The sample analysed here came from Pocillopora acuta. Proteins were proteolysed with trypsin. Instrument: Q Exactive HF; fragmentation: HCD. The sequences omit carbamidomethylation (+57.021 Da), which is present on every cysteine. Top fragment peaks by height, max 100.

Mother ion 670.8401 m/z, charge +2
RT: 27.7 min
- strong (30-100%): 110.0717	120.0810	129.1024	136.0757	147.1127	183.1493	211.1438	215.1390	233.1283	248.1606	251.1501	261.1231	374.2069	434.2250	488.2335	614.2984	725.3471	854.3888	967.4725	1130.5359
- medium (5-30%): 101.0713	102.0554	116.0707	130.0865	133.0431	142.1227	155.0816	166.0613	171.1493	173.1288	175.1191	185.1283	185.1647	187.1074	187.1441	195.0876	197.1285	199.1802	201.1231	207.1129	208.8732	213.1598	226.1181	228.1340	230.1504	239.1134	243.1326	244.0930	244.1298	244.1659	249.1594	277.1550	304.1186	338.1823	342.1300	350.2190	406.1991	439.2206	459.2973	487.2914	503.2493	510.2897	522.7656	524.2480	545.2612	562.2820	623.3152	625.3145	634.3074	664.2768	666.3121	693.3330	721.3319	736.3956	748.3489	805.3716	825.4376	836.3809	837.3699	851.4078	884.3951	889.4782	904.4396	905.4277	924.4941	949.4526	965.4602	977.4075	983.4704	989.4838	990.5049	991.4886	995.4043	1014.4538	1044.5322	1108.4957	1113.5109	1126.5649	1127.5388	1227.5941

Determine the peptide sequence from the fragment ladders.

A precursor at m/z 670.8401 with charge 2+ means a neutral mass of 1339.666 Da.

We read the y series from the C-terminus, starting from water plus a proton (19.018):
y1 147.1127: +128.0949 = K
y2 248.1606: +101.0479 = T
y(n) 434.2250: +186.0644 = perhaps W, or A + D, or E + G (order unknown)
y(n) 562.2820: +128.0570 = Q
y(n) 725.3471: +163.0651 = Y
y(n) 854.3888: +129.0417 = E
y(n) 967.4725: +113.0837 = L/I
y(n) 1130.5359: +163.0634 = Y
y(n) 1227.5941: +97.0582 = P
From: last y ion; to: whole peptide (MH+); difference: 113.08 = L/I

Stepping through the b ions from the N-terminus, beginning from a proton (1.007):
b2 211.1438: +210.1365 = perhaps L/I + P (order unknown)
b3 374.2069: +163.0631 = Y
b4 487.2914: +113.0845 = L/I

That gives LPYLEYQ[186.0644 Da]TK; these steps do not settle the rest. Leu and Ile weigh the same, so both are written L.

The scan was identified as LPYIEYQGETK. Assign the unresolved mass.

GE accounts for the 186.0644 gap (calc. 186.064).
Its calculated mass is 1339.666 Da, and the precursor gives 1339.666.

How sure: 0.99
Assigned peaks:
- 967.4725: y8
- 854.3888: y7
- 129.1024: y1-18
- 1130.5359: y9
- 136.0757: Y immonium
- 233.1283: PY-28 internal
- 261.1231: PY internal
- 614.2984: y10^2
- 725.3471: y6
- 374.2069: b3
- 211.1438: b2
- 183.1493: a2
- 248.1606: y2
- 147.1127: y1
- 434.2250: y4
- 249.1594: YI-28 internal
- 1227.5941: y10
- 102.0554: E immonium
- 130.0865: y1-17
- 562.2820: y5
- 836.3809: y7-18
- 503.2493: PYIE internal
- 101.0713: Q immonium
- 243.1326: IE internal
- 230.1504: y2-18
- 545.2612: y5-17
- 406.1991: YIE internal
- 666.3121: PYIEY internal
- 277.1550: YI internal
- 459.2973: a4
- 1113.5109: y9-17
- 487.2914: b4
- 837.3699: y7-17
Likely co-fragmented peptide: LTSDVTVDYISK (2+), giving b2 215.1390, y4 510.2897, y5 625.3145, y7 825.4376, y10 1126.5649